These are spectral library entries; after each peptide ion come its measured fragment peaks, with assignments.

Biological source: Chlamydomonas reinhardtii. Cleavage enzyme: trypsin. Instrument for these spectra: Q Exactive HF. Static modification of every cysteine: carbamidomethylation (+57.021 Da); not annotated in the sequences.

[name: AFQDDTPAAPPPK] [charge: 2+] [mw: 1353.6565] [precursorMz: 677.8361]
mass	rel_int	Annotation
101.071	21	Q immonium
120.081	48	F immonium
129.102	21	y1-H2O+
136.076	14
169.097	13	PA internal
175.119	21
191.118	99	a2+
195.113	18	PP internal
219.113	32	b2+
227.066	11
240.133	22	PAA internal
276.134	21	FQ internal
283.139	11
310.176	29
315.129	18
323.207	13	y3-H2O+
337.187	16	PAAP internal
341.219	240	y3+
342.093	24
347.173	14	b3+
359.119	21	QDD internal
386.148	12
391.160	15	FQD internal
400.228	12
420.261	24	y4-H2O+
425.129	16
438.271	999	y4+
443.140	41
448.235	12
456.206	14
460.169	19	QDDT internal
462.200	11	b4+
469.251	21
477.252	10
480.220	21
500.199	15
506.183	12
509.308	86	y5+
514.197	12
523.234	16
533.246	13
553.221	28
571.234	15
580.345	25	y6+
594.269	38
611.229	20
619.307	23
633.349	29
681.286	85
713.464	33
778.443	139	y8+
893.477	174	y9+
953.510	230
1008.496	316	y10+
1118.543	96	y11-H2O+
1119.522	144	y11-NH3+
1357.649	72
Match confidence: 0.99